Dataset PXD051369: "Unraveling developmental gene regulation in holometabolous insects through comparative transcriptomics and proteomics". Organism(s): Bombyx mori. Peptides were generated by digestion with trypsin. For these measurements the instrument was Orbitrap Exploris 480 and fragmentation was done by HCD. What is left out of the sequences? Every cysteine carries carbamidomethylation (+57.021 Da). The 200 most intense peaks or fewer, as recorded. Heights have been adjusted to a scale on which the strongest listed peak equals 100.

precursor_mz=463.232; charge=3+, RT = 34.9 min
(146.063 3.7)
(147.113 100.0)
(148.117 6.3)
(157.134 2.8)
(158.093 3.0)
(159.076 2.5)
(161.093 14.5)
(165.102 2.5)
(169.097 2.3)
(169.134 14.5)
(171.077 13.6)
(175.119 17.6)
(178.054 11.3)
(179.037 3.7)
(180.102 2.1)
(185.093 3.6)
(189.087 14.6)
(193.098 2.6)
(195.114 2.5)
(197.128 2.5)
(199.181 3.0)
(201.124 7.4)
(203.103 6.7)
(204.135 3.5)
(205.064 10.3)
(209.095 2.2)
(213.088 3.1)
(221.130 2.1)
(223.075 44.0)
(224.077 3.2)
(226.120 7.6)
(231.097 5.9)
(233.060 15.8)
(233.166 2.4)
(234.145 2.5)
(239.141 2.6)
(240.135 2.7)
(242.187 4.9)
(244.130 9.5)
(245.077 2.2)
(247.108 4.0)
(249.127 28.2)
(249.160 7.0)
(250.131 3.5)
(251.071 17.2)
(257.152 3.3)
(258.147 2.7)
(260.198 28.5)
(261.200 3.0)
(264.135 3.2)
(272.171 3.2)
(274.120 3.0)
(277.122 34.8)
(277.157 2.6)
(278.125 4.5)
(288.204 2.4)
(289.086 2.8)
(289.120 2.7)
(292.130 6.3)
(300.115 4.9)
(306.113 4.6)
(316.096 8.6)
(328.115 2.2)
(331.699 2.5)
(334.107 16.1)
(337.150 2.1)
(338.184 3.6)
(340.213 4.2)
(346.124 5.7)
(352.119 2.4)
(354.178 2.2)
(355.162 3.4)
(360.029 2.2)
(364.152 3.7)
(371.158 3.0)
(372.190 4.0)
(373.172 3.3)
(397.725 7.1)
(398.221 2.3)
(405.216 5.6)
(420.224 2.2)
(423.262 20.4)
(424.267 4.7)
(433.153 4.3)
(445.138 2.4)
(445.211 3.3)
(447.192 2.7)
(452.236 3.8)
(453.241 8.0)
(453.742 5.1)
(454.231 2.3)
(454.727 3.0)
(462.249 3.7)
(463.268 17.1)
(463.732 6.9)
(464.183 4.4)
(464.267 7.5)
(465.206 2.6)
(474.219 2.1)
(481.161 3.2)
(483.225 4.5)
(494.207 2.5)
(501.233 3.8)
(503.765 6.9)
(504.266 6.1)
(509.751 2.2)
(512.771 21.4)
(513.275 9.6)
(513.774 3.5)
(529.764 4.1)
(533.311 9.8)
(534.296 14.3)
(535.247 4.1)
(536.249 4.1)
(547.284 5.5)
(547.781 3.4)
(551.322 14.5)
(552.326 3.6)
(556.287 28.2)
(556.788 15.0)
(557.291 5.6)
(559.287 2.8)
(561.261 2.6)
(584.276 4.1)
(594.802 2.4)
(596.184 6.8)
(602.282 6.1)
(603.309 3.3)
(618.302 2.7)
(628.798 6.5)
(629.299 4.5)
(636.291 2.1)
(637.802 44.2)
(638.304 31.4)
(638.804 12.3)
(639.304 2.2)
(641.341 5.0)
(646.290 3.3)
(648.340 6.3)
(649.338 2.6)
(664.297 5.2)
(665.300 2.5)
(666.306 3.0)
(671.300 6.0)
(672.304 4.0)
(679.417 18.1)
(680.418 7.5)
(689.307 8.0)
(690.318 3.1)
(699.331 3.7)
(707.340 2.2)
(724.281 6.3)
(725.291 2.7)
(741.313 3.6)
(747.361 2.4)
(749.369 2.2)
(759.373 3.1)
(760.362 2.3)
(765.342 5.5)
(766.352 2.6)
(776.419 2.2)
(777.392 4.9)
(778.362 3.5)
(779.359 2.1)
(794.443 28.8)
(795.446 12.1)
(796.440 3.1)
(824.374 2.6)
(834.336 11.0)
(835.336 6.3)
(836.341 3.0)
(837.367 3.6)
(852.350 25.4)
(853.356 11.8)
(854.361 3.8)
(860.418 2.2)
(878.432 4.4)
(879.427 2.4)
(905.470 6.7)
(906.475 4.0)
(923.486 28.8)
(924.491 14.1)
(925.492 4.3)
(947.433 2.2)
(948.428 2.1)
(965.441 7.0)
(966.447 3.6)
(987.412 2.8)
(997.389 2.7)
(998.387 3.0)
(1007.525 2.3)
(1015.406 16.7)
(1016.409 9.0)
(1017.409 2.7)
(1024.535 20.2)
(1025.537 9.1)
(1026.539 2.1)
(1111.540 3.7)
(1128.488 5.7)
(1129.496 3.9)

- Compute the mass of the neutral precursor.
  By the relation M = (m/z − 1.00728) × 3, M is 1386.674 Da.

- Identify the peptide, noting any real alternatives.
  #1 IM[Dioxidation]STEDKQYLK (confidence 90%)

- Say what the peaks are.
  147.113 = y1, 148.117 = y1 iso1, 161.093 = int(ST-CO), 171.077 = int(ST-H2O), 189.087 = int(ST), 203.103 = int(TE-CO), 213.088 = int(TE-H2O), 223.075 = int(M[Dioxidation]S-CO), 224.077 = int(M[Dioxidation]S-CO) iso1, 231.097 = int(TE), 233.060 = int(M[Dioxidation]S-H2O), 242.187 = y2-H2O, 244.130 = int(DK), 245.077 = int(ED), 249.127 = a2, 249.160 = int(YL-CO), 250.131 = a2 iso1, 251.071 = int(M[Dioxidation]S), 260.198 = y2, 261.200 = y2 iso1, 264.135 = int(QY-CO), 277.122 = b2, 277.157 = int(YL), 278.125 = b2 iso1, 292.130 = int(QY), 328.115 = int(TED-H2O), 331.699 = y5-NH3++, 334.107 = int(M[Dioxidation]ST-H2O), 340.213 = y5++, 346.124 = int(TED), 352.119 = int(M[Dioxidation]ST), 355.162 = int(EDK-H2O), 364.152 = b3, 372.190 = int(DKQ), 373.172 = int(EDK), 397.725 = y6++, 405.216 = int(QYL), 420.224 = int(KQY), 423.262 = y3, 424.267 = y3 iso1, 447.192 = b4-H2O, 453.241 = y7-H2O++, 453.742 = y7-H2O++ iso1, 465.206 = b4, 474.219 = int(TEDK), 481.161 = int(M[Dioxidation]STE), 501.233 = int(EDKQ), 503.765 = y8-H2O++, 504.266 = y8-H2O++ iso1, 512.771 = y8++, 513.275 = y8++ iso1, 513.774 = y8++ iso2, 533.311 = y4-H2O, 534.296 = y4-NH3, 547.284 = y9-H2O++, 551.322 = y4, 552.326 = y4 iso1, 556.287 = y9++, 556.788 = y9++ iso1, 557.291 = y9++ iso2, 628.798 = y10-H2O++, 629.299 = y10-H2O++ iso1, 637.802 = y10++, 638.304 = y10++ iso1, 638.804 = y10++ iso2, 639.304 = y10++ iso3, 679.417 = y5, 680.418 = y5 iso1, 794.443 = y6, 795.446 = y6 iso1, 837.367 = b7, 905.470 = y7-H2O, 906.475 = y7-H2O iso1, 923.486 = y7, 924.491 = y7 iso1, 925.492 = y7 iso2, 1024.535 = y8, 1025.537 = y8 iso1, 1026.539 = y8 iso2, 1128.488 = b9, 1129.496 = b9 iso1

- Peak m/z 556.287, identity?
  You are looking at y9++ at m/z 556.287, which corresponds to the last 9 residues (STEDKQYLK), charge 2+.

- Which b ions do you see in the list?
  b2, b3, b4, b7 and b9.

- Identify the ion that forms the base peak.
  The annotation at m/z 147.113 is y1, which stands for the last residue (K), charge 1+.

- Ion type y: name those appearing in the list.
  y1, y2, y3, y4, y5, y6, y7, y8, y9 and y10.